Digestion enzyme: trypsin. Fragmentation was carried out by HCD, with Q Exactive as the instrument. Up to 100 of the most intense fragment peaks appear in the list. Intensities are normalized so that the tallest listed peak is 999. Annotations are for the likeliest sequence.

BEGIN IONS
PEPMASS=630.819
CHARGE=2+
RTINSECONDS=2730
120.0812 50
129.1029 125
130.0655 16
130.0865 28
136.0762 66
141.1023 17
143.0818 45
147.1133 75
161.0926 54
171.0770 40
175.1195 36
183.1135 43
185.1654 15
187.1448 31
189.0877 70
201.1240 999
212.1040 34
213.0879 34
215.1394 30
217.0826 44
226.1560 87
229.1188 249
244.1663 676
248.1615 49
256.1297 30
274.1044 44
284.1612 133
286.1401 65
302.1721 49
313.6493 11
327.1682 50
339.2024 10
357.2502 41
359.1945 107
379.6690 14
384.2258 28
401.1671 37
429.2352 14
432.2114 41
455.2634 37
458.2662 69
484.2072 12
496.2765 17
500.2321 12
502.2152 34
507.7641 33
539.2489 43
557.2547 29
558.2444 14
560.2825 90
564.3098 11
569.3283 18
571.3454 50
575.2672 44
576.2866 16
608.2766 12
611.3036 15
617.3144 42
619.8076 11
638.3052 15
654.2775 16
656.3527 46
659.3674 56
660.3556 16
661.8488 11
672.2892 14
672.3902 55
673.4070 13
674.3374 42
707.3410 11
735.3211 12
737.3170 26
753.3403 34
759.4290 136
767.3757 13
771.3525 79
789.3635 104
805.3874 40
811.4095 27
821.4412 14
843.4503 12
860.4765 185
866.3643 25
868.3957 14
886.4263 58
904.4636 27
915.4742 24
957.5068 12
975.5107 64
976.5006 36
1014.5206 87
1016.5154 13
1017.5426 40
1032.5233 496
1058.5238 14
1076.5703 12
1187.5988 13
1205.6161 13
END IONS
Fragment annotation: 147.1133 -> y1 +K; 244.1663 -> y2 +P; 359.1945 -> y3 +D; 458.2662 -> y4 +V; 571.3454 -> y5 +L; 672.3902 -> y6 +T; 759.4290 -> y7 +S; 860.4765 -> y8 +T; 975.5107 -> y9 +D; 1032.5233 -> y10 +G; 229.1188 -> b2 +DL; 286.1401 -> b3 +G; 401.1671 -> b4 +D; 502.2152 -> b5 +T; 129.1029 -> y1-H2O; 130.0865 -> y1-NH3; 226.1560 -> y2-H2O; 843.4503 -> y8-NH3; 1014.5206 -> y10-H2O; 507.7641 -> y10-H2O^2; 564.3098 -> y11-H2O^2; 484.2072 -> b5-H2O; 672.2892 -> b7-H2O; 201.1240 -> a2; 161.0926 -> int. TS-CO; 171.0770 -> int. TS-H2O; 187.1448 -> int. TL-CO; 189.0877 -> int. TS; 213.0879 -> int. DP; 215.1394 -> int. TL; 217.0826 -> int. DT; 274.1044 -> int. GDT; 284.1612 -> int. STL-H2O; 302.1721 -> int. STL; 429.2352 -> int. TLVD
Assignment: DLGDTSTLVDPK
Confidence: 0.99
Modifications: none | Elemental formula: C53H89N13O22 | Matched intensity: 69% | Bonds covered: 10 of 11 | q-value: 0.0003